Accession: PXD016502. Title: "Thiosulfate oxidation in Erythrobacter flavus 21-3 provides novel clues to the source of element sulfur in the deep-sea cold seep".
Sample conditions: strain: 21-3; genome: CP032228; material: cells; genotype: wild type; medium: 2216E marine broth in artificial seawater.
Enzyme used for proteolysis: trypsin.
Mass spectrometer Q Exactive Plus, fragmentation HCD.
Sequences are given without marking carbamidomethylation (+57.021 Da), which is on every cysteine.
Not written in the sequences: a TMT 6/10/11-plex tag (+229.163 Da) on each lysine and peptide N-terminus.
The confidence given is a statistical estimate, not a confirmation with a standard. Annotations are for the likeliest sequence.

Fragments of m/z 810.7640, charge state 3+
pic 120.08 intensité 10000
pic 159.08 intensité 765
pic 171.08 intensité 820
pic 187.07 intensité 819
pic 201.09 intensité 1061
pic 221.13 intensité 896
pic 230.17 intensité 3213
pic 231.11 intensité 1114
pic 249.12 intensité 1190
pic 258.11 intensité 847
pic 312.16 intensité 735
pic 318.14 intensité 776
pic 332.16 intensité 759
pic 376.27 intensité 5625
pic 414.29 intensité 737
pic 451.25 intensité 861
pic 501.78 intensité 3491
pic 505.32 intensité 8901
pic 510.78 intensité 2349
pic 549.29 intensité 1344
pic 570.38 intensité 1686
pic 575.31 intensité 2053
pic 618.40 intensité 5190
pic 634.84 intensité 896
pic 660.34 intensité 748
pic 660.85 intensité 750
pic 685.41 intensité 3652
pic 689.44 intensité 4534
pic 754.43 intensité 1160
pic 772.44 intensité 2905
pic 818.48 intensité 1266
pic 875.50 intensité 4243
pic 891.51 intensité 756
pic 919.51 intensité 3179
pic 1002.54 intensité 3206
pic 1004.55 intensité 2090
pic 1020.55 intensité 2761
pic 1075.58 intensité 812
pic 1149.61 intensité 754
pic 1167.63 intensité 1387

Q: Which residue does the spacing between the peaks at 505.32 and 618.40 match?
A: The observed gap, 113.08, agrees with the residue mass of leucine or isoleucine (L/I), 113.08.

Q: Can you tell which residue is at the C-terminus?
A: That is lysine (K).

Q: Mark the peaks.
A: y1 +K at 376.27, y2 +E at 505.32, y3 +I at 618.40, y4 +A at 689.44, y5 +E at 818.48, y6 +G at 875.50, y7 +E at 1004.55, y8 +A at 1075.58, b2 +AL at 414.29, b4 +GV at 570.38, b5 +D at 685.41, b6 +S at 772.44, b7 +F at 919.51, b8 +T at 1020.55, b9 +F at 1167.63, b6-H2O at 754.43, b8-H2O at 1002.54, b9-H2O at 1149.61, a7 at 891.51, internal SA at 159.08, internal EG at 187.07, internal AE at 201.09, internal FT-CO at 221.13, internal FT-H2O at 231.11, internal FT at 249.12, internal AEG at 258.11, immonium F at 120.08, cleaved tag at 230.17

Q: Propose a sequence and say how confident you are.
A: {"ALGVDSFTFTSAEGEAIEK": 0.99}

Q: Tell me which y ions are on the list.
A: y1, y2, y3, y4, y5, y6, y7 and y8.

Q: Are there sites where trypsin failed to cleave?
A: No site was missed.

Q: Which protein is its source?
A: SPOR domain-containing protein (D0Y83_07200, A0A5P6NAN7), residues 524 to 542 (shared; other genes: 1).